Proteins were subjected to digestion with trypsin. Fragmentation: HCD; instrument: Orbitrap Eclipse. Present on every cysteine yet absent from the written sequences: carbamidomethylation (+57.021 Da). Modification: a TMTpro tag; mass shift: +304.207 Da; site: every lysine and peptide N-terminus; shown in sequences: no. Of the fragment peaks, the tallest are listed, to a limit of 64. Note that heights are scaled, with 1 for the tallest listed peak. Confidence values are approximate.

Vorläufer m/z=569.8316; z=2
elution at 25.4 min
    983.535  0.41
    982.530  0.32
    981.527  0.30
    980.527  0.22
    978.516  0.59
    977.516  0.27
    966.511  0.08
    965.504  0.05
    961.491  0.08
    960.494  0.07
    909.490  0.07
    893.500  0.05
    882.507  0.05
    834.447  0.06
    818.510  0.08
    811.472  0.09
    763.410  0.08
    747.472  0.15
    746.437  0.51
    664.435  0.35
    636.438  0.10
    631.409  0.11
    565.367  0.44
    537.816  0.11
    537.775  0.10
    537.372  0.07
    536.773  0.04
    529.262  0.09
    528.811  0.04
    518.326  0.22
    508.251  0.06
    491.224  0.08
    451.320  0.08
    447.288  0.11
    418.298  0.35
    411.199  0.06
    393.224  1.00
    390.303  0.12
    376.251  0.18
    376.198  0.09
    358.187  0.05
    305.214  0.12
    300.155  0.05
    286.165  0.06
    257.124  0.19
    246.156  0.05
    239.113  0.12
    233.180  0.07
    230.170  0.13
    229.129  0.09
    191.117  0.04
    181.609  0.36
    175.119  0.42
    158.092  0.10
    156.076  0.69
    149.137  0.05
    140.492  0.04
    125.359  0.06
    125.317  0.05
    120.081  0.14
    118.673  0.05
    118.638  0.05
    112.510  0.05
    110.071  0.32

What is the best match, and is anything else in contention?
AAALDFAR (prob. 99%)

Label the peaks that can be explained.
y1 = 175.119; y2 = 246.156; y3 = 393.224; y4 = 508.251; y7 = 763.410; b1 = 376.251; b2 = 447.288; b3 = 518.326; b4 = 631.409; b5 = 746.437; b6 = 893.500; y1-17 = 158.092; y2-17 = 229.129; y3-17 = 376.198; y4-17 = 491.224; int. ALD = 300.155; F immonium = 120.081; cleaved tag = 305.214

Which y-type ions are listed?
y1, y2, y3, y4 and y7.

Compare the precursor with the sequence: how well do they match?
Computed m/z 569.8306, giving +1.7 ppm error.